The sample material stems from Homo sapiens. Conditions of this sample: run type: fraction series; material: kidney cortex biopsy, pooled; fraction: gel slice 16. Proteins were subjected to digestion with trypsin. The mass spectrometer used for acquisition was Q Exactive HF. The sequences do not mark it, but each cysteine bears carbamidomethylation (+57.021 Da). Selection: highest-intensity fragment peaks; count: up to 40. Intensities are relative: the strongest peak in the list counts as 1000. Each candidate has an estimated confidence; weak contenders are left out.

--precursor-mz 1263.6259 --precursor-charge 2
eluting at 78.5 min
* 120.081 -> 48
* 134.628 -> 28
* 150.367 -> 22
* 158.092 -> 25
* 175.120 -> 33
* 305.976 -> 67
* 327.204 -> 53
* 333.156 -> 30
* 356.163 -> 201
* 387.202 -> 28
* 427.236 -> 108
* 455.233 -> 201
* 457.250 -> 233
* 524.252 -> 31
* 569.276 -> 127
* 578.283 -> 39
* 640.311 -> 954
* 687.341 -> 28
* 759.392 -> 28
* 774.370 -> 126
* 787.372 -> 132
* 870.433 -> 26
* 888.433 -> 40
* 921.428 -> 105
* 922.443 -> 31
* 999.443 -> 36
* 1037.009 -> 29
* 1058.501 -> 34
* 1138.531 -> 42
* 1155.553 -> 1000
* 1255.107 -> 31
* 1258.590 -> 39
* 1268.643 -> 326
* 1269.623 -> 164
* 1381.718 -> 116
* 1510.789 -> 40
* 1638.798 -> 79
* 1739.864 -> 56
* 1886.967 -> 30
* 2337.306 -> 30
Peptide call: [Gln->pyro-Glu]-QMLVNAFTEQILPHFSTEGPQR
Certainty: 0.99
Close rivals: none
Modified residues: cyclisation to pyroglutamate on the N-terminus | Error: -0.0 ppm | Share of listed intensity explained: 89% | Bonds covered: 15 of 21 | Protein's organism: Homo sapiens | Stretches of unproven order: Q1-L3, E9-Q10, T17-E18, G19-Q21
Assignments:
mz,ion
1155.553,y10
640.311,b6
1268.643,y11
457.250,y4
356.163,b3
455.233,b4
787.372,b7
569.276,b5
774.370,y7
1381.718,y12
427.236,a4
921.428,y8
1638.798,y14
1739.864,y15
327.204,LVN internal
120.081,Imm-F
1138.531,y10-NH3
888.433,b8
1258.590,b11
999.443,b9-H2O
1058.501,y9
175.120,y1
1255.107,precursor-NH3++
333.156,NAF internal
1886.967,y16
687.341,y6
870.433,y15++
158.092,y1-NH3